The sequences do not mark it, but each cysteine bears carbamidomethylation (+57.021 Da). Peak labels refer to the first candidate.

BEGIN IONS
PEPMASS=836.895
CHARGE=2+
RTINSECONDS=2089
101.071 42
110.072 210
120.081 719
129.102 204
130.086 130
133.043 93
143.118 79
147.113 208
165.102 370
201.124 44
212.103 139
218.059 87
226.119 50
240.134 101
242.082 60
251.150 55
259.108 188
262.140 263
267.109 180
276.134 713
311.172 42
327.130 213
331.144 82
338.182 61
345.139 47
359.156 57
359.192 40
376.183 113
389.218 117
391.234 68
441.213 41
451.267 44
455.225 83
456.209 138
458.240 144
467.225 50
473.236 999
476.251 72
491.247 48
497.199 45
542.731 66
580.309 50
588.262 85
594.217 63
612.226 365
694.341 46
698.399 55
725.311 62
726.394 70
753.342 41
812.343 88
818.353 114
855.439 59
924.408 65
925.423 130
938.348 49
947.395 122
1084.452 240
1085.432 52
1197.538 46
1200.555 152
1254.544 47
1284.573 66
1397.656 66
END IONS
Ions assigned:
101.071	Imm-Q
110.072	Imm-H
120.081	Imm-F
129.102	y1-H2O
130.086	y1-NH3
147.113	y1
201.124	internal LS
212.103	internal PN
251.150	internal IH
259.108	b2-NH3
262.140	y2
267.109	internal HE
276.134	b2
327.130	internal DPN
338.182	internal SIH
359.156	y3-NH3
376.183	y3
389.218	b3
451.267	internal LSIH
455.225	y4-H2O
456.209	y4-NH3
458.240	b4-H2O
467.225	internal SIHE
473.236	y4
476.251	b4
497.199	internal HETE
542.731	y9^2
588.262	y5
698.399	a6
726.394	b6
818.353	y7
855.439	b7
947.395	y8
1084.452	y9
1197.538	y10
1200.555	b10
1284.573	y11
1397.656	y12
Potential peptides:
* FQLSIHETEDPNDK (near certain, 99%)
Molecular formula: C72H109N19O27; Theoretical neutral mass: 1671.7740 Da; Bonds covered: 11 of 13; Protein match: Potassium-transporting ATPase alpha chain 2 (Atp12a, Q9Z1W8); Position in protein: 499-512; Species: Mus musculus; Measured neutral mass: 1671.775 Da

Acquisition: The sample is from Mus musculus. Sample conditions: treatment: germ-free. Peptides were produced with trypsin as the protease. Fragmentation by HCD.